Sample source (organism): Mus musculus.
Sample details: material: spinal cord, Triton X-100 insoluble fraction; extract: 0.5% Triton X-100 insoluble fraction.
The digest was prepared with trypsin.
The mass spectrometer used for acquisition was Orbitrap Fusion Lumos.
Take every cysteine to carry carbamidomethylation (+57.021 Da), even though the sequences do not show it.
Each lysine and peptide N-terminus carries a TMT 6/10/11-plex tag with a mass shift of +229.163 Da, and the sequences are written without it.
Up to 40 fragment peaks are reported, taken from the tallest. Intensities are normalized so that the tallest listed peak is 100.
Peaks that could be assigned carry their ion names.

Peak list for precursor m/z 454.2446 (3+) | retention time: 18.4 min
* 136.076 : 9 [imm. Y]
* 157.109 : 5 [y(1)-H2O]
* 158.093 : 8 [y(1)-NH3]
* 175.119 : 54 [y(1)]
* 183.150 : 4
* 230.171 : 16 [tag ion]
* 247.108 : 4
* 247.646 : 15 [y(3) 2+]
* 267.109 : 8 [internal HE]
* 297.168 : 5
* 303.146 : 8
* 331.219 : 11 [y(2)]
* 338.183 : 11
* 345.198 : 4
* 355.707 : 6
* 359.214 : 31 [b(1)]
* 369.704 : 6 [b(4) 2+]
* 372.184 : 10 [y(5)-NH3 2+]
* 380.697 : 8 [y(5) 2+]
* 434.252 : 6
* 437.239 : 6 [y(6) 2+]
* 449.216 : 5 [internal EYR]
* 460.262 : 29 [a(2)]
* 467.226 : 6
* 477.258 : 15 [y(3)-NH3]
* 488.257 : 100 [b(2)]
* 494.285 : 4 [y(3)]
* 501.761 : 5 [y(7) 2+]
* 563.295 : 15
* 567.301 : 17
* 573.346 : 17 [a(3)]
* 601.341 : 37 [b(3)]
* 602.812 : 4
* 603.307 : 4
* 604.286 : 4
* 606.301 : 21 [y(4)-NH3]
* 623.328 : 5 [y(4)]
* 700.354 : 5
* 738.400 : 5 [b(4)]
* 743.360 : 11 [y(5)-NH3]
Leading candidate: EEIHEYRR - high, 99%
Modifications: only the fixed ones; Chemical formula: C56[13C]4H94N17[15N]O18; Error: +1.6 ppm; Share of listed intensity explained: 81%; Backbone bonds with an ion: 7 of 7; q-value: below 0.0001; From protein: Alpha-internexin (Ina, P46660); Neutral mass: 1359.712 Da